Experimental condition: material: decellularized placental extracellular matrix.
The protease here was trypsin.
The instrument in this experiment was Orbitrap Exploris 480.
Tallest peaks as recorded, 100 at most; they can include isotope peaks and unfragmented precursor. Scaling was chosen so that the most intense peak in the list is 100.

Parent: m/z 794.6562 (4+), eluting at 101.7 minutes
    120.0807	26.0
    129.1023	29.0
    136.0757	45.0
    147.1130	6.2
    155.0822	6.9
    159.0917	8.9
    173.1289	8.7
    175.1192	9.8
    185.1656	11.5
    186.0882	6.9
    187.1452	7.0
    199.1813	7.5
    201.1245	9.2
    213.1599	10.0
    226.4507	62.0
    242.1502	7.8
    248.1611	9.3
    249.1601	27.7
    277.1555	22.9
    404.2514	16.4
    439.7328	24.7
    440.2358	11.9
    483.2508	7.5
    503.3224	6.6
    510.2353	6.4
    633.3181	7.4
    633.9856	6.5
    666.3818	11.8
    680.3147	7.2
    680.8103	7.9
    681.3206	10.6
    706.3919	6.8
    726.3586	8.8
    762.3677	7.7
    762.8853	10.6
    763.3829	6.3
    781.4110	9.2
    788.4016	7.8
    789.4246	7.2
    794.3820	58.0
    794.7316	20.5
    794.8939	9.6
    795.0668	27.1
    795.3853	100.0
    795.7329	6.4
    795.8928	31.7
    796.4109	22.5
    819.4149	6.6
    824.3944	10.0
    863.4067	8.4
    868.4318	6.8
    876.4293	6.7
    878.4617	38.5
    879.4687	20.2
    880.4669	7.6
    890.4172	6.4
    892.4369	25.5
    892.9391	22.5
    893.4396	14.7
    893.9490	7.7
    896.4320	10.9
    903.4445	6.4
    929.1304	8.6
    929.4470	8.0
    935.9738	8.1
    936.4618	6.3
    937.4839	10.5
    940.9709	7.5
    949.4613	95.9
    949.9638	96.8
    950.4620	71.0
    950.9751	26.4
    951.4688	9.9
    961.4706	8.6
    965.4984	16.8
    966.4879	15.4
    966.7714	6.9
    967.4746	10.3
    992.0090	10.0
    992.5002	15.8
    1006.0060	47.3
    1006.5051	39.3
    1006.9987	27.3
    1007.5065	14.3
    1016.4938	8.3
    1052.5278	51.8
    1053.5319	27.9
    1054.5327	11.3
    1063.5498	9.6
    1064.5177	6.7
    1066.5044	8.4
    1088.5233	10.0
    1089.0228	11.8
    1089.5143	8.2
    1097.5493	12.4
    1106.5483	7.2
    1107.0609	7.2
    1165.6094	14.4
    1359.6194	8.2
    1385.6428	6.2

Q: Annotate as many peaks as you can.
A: 147.1130 (y1 +K) | 248.1611 (y2 +T) | 404.2514 (y4 +GV) | 503.3224 (y5 +V) | 666.3818 (y6 +Y) | 781.4110 (y7 +D) | 878.4617 (y8 +P) | 439.7328 (y8++) | 965.4984 (y9 +S) | 483.2508 (y9++) | 1052.5278 (y10 +S) | 1165.6094 (y11 +L) | 1066.5044 (b9) | 892.4369 (b15++) | 949.4613 (b16++ +N) | 633.3181 (b16+++) | 1006.0060 (b17++ +I) | 129.1023 (y1-H2O) | 1097.5493 (b19-NH3++) | 173.1289 (internal IS-CO) | 201.1245 (internal IS) | 136.0757 (immonium Y) | 440.2358 (y8++ M+1) | 879.4687 (y8 M+1) | 880.4669 (y8 M+2) | 892.9391 (b15++ M+1) | 893.4396 (b15++ M+2) | 893.9490 (b15++ M+3) | 949.9638 (b16++ M+1) | 950.4620 (b16++ M+2) | 1006.5051 (b17++ M+1) | 1006.9987 (b17++ M+2) | 1007.5065 (b17++ M+3) | 1053.5319 (y10 M+1) | 1054.5327 (y10 M+2)

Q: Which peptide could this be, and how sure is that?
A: YSGC[Carbamidomethyl]LKDIEISRTPYNILSSPDYVGVTK (99%)

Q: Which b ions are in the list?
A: b9, b15, b16 and b17.

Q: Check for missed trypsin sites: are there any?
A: 2 missed, following K6 and R12.

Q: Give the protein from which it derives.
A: Laminin subunit alpha-2 (LAMA2, P24043), residues 2492 to 2519.

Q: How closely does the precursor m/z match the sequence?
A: We calculate m/z 794.6550, so the error is +1.6 ppm.